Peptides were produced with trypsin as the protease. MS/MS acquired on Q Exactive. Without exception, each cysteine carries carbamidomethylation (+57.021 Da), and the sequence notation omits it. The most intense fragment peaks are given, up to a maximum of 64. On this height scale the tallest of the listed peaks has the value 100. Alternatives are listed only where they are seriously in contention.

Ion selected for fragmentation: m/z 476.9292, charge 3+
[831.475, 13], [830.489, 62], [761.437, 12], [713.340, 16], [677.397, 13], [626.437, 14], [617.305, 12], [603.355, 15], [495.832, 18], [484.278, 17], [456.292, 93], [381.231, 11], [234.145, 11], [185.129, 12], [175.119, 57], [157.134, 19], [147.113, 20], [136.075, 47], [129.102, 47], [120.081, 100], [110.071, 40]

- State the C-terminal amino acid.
  Arginine, R.

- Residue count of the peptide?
  12 residues in total.

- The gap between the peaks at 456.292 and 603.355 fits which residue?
  The gap is 147.063, which matches phenylalanine (F), residue mass 147.068.

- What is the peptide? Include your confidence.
  LANYHNLFPALR - 0.99

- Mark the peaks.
  immonium H: 110.071
immonium F: 120.081
immonium Y: 136.075
a2: 157.134
y1: 175.119
b2: 185.129
y4: 456.292
y8++: 484.278
y5: 603.355
b6: 713.340
y7: 830.489

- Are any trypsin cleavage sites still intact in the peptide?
  No site was missed.

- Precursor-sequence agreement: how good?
  Against the calculated m/z of 476.9297, the error is -1.1 ppm.

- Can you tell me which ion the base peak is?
  m/z 120.081 represents immonium F, namely the immonium ion of phenylalanine.

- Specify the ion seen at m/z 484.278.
  m/z 484.278 is assigned as y8++, that is, the last 8 residues (HNLFPALR), charge 2+.